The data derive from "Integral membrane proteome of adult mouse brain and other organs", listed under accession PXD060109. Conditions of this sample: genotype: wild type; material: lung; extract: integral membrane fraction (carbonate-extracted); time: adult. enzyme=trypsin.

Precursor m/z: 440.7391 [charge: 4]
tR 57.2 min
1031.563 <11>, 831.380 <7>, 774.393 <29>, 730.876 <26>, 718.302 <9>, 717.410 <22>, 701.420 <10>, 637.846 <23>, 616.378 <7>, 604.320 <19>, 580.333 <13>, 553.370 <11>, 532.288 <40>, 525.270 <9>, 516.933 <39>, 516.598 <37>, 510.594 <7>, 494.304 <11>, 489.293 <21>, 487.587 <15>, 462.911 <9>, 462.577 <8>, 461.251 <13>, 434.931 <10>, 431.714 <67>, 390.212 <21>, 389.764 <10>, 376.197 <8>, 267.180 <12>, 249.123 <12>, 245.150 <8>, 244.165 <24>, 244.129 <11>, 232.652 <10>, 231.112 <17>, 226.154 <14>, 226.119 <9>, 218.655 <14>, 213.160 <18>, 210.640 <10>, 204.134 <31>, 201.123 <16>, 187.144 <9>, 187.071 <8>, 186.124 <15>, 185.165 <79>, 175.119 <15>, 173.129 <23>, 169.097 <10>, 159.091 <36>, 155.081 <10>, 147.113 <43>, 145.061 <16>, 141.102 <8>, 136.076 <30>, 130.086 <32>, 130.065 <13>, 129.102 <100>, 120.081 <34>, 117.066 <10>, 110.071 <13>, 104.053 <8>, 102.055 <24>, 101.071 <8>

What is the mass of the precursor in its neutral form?
First m/z − 1.00728, then × 4: 1758.927 Da.

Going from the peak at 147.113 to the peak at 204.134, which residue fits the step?
With a residue mass of 57.021, glycine (G) matches the gap of 57.021.

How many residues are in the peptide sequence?
A total of 16 residues.

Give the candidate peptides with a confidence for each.
VLSGEDKSNIK[Carbamidomethyl]AAWGK
Confidence in the match: 90%

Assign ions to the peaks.
E immonium	102.06
y1-H2O	129.10
y1-NH3	130.09
y1	147.11
W immonium	159.09
a2	185.17
y2-H2O	186.12
y2	204.13
b2	213.16
y3	390.21
y4	461.25
y13+++	487.59
y14+++	516.60
y14+++ iso1	516.93
y5	532.29
y10++	580.33
y11++	637.85
y6	717.41
y13++	730.88
y14++	774.39
y9	1031.56

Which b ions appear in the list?
b2.

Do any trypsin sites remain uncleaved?
1, namely after K7.